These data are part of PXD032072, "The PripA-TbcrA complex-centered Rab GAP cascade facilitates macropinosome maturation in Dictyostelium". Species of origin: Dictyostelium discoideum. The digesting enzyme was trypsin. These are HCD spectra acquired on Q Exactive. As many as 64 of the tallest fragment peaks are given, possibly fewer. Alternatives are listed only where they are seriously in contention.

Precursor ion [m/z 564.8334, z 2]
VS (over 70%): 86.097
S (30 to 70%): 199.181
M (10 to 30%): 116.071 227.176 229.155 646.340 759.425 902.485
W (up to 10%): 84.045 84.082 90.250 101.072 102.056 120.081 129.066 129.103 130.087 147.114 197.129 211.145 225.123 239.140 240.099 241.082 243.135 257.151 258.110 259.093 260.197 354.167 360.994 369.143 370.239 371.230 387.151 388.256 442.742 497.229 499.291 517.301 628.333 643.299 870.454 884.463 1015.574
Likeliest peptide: ILE[Methyl]LEEQLK
Certainty: 90%
Other possibilities: none
Modifications: methylation on E3 | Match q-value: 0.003 | From protein: PH domain-containing protein DDB_G0275795 (DDB_G0275795, Q1ZXL0) | Taxon: Dictyostelium discoideum | Neutral mass: 1127.652 Da | Order not fixed by the main ion series: none
Peak labels:
84.045	immonium E-H2O
84.082	immonium K-NH3
86.097	immonium L/I
101.072	immonium Q
102.056	immonium E
129.103	y1-H2O
130.087	y1-NH3
147.114	y1
199.181	a2
225.123	internal LE-H2O
227.176	b2
229.155	internal LE[Methyl]-CO
239.140	internal LE[Methyl]-H2O
240.099	internal EQ-H2O
241.082	internal EE-H2O
243.135	internal LE
257.151	internal LE[Methyl]
258.110	internal EQ
259.093	internal EE
260.197	y2
369.143	internal EEQ-H2O
370.239	b3
371.230	y3-NH3
387.151	internal EEQ
388.256	y3
442.742	y7-H2O 2+
499.291	y4-H2O
517.301	y4
628.333	y5-H2O
646.340	y5
759.425	y6
884.463	y7-H2O
902.485	y7
1015.574	y8